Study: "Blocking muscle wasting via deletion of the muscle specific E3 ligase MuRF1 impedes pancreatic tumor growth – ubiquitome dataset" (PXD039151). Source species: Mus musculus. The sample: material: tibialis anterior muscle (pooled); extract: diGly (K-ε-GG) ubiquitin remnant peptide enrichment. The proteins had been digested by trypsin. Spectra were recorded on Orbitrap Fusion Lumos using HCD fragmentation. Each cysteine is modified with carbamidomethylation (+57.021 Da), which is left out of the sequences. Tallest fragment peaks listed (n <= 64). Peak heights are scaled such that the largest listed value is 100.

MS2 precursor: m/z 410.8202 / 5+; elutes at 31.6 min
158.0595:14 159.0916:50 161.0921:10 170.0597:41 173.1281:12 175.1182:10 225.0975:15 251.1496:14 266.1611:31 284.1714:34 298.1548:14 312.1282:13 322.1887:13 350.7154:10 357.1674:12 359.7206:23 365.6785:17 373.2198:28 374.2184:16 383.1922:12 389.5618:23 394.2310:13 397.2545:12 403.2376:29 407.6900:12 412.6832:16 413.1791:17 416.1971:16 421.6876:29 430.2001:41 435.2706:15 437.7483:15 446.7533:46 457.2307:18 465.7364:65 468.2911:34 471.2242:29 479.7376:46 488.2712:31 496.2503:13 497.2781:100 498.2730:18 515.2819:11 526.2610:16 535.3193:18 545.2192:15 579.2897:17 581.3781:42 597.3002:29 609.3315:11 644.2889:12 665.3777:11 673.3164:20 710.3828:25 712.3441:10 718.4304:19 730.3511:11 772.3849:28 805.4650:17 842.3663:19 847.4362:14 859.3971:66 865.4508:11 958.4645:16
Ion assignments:
284.1714	y2
397.2545	y3
468.2911	y4
581.3781	y5
718.4304	y6
359.7206	y6^2
805.4650	y7
403.2376	y7^2
446.7533	y8^2
497.2781	y9^2
730.3511	b6
365.6785	b6^2
859.3971	b7
430.2001	b7^2
958.4645	b8
479.7376	b8^2
266.1611	y2-18
394.2310	y7-18^2
437.7483	y8-18^2
488.2712	y9-18^2
298.1548	b2-17
712.3441	b6-18
357.1674	b6-17^2
842.3663	b7-17
421.6876	b7-17^2
471.2242	b8-17^2
225.0975	int SH
251.1496	int HL
312.1282	int SSH
322.1887	int HLA
413.1791	int TSSH
435.2706	int HLAI
159.0916	immonium W
Best match: WKKGDDEVVTSSHLAIHK - confident
Intensity explained: 61%; Backbone bonds with an ion: 11 of 17; Protein: Titin (Ttn, A2ASS6); Residues: 20721-20738; Protein's organism: Mus musculus